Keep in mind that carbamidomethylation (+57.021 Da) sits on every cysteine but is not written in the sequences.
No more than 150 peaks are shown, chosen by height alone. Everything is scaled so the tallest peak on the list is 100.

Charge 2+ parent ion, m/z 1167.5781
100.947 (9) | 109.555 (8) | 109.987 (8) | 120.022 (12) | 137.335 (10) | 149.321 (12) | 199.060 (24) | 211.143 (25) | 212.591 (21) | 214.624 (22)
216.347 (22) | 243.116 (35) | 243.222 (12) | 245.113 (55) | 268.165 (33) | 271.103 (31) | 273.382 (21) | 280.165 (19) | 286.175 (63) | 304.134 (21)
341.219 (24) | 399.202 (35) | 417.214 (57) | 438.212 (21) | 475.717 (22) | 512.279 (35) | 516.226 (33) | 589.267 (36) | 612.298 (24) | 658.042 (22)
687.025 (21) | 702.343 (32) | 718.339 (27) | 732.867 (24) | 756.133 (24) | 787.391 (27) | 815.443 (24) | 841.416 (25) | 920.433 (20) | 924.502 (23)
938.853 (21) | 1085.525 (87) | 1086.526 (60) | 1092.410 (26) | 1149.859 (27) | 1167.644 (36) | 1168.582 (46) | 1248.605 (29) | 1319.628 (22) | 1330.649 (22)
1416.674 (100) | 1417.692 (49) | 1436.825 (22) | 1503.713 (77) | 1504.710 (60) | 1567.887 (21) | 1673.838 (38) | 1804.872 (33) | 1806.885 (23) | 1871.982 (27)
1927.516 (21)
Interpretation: IATMIMGISPAYPFTQDIIHD, confident
Modifications: none
Calculated monoisotopic mass: 2333.1436 Da
Intensity explained: 44%
Residues whose order the peaks leave open: I1-T3, G7-I8, P13-F14, T15-Q16, D17-I19, H20-D21
Fragment assignments: b3-18 = 268.17; y2 = 271.10; b3 = 286.18; ATM internal = 304.13; b4-18 = 399.20; b4 = 417.21; y5 = 612.30; PFTQDI internal = 702.34; y7 = 841.42; y9 = 1085.53; y9 13C = 1086.53; y10 = 1248.61; y11 = 1319.63; y12 = 1416.67; y13 = 1503.71; y13 13C = 1504.71; y15 = 1673.84; y16 = 1804.87

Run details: The sample: run type: standard. Precursor fragmentation: HCD. Origin: chemical peptide synthesis.